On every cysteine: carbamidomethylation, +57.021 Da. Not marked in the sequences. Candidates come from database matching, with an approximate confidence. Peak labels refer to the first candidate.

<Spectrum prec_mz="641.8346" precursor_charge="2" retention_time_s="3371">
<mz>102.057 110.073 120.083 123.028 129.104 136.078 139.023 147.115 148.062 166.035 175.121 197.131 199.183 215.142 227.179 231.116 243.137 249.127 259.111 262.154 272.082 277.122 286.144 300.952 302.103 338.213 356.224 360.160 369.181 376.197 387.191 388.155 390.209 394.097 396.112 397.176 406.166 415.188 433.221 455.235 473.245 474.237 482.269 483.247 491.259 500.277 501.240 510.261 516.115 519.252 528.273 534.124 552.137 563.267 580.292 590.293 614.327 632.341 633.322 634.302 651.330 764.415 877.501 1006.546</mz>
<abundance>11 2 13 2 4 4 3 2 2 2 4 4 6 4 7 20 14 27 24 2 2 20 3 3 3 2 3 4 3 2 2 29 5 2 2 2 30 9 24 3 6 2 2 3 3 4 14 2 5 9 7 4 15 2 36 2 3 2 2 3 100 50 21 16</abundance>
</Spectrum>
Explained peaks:
y6	651.330
y7	764.415
y5	580.292
b3	406.166
b3-H2O	388.155
a2	249.127
b2-H2O	259.111
y4	433.221
y8	877.501
b2	277.122
y9	1006.546
int(EL)	243.137
b4-H2O	501.240
Imm-F	120.083
a1	102.057
b4	519.252
int(LI)	227.179
int(LI-CO)	199.183
int(FEL)	390.209
y1	175.121
int(EL-CO)	215.142
b5-H2O	614.327
y6-NH3	634.302
a4	491.259
int(ELI)	356.224
int(ELI-H2O)	338.213
y3	376.197
y2	262.154
y5-NH3	563.267
precursor-NH3^2	633.322
b5	632.341
Putative peptide: EFELIAFGNSR [0.99]
Modifications: none
Error: +15.0 ppm
Explained intensity: 78%
Cleavages seen: 9 of 10
Taxon: Carnobacterium divergens
Neutral mass: 1281.655 Da
Order not fixed by the main ion series: E1-F2

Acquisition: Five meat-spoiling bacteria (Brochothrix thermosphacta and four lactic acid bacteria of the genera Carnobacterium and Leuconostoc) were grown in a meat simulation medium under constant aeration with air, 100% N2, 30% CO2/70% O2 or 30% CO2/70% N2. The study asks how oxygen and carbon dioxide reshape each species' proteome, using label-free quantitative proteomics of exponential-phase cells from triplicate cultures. Recorded for this sample: material: bacterial cells; medium: meat simulation medium; time: exponential growth phase. Enzyme used for proteolysis: trypsin. Acquisition: HCD on Q Exactive HF-X.